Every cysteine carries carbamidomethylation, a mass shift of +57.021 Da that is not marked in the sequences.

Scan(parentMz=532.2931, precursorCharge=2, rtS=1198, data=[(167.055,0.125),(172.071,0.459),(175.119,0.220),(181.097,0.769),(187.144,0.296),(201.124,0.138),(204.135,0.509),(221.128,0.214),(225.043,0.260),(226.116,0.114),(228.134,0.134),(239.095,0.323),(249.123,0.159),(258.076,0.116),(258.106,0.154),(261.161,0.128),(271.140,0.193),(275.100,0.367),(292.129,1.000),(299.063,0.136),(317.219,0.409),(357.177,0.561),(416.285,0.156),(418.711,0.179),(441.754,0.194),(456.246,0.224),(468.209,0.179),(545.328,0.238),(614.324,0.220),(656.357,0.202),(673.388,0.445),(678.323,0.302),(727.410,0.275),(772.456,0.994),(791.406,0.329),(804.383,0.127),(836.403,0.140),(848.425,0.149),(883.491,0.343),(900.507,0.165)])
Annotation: 204.135 = y2 +GK, 317.219 = y3 +I, 416.285 = y4 +V, 545.328 = y5 +E, 673.388 = y6 +Q, 772.456 = y7 +V, 900.507 = y8 +Q, 292.129 = b2 +YQ, 656.357 = y6-NH3, 883.491 = y8-NH3, 441.754 = y8-H2O 2+, 275.100 = b2-NH3, 228.134 = int(QV), 258.106 = int(QE), 357.177 = int(VQE), 456.246 = int(VQEV)
Call: YQVQEVIGK
Assignment confidence: near certain, 99%
Modified residues: none
Theoretical neutral mass: 1062.5710 Da
Matched intensity: 52%
Bonds covered: 7 of 8
Protein match: mitogen-activated protein kinase (MPK13, I7EE96)
Observed mass: 1062.572 Da
Order not fixed by the main ion series: G8-K9

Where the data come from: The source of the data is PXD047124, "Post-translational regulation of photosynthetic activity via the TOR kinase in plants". The sample derives from Nicotiana benthamiana. Conditions of this sample: material: leaf; treatment: biotin labelling; extract: streptavidin enrichment of biotinylated proteins. The sample was digested using trypsin. MS/MS on Q Exactive, fragmentation by HCD.